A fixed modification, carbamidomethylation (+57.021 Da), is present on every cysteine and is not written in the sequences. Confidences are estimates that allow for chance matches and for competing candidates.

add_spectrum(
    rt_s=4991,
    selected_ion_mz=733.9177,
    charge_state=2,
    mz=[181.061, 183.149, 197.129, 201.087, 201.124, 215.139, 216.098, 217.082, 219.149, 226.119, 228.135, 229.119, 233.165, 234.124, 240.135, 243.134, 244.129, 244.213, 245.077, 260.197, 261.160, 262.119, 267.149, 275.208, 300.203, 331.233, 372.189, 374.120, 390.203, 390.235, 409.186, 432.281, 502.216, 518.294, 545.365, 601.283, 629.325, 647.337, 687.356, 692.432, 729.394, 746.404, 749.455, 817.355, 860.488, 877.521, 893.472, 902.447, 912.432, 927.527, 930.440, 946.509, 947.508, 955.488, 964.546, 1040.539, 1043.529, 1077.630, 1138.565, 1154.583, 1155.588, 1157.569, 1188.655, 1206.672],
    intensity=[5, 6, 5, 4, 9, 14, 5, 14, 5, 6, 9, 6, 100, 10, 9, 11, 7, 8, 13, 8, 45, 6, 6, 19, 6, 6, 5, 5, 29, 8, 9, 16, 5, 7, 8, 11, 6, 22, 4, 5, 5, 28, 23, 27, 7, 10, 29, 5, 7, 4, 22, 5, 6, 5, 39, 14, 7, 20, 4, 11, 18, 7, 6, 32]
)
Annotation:
y2 260.197
y3 331.233
y4 432.281
y5 545.365
y6 692.432
y7 749.455
y8 877.521
y9 964.546
y10 1077.630
y11 1206.672
b2 261.160
b3 390.203
y8-NH3 860.488
y11-H2O 1188.655
b3-H2O 372.189
a2 233.165
int(LT-H2O) 197.129
int(LS) 201.124
int(LT) 215.139
int(SQ) 216.098
int(IE) 243.134
ID: FIELSQGFLTALK, 99%
Theoretical neutral mass: 1465.8181 Da
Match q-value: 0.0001
Protein: Translation initiation factor eIF2B subunit epsilon (EHI_131020, C4LXH0)
Species: Entamoeba histolytica

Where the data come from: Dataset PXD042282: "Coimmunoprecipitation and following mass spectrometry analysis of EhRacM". This sample is of Entamoeba histolytica HM-1:IMSS origin. Sample conditions: strain: HM-1:IMSS; material: trophozoites; genotype: HA-EhRacM overexpression; treatment: DSP crosslinking; medium: BIS medium; extract: anti-HA co-immunoprecipitation eluate. The proteins were cleaved with trypsin. Measured on Orbitrap Fusion Lumos.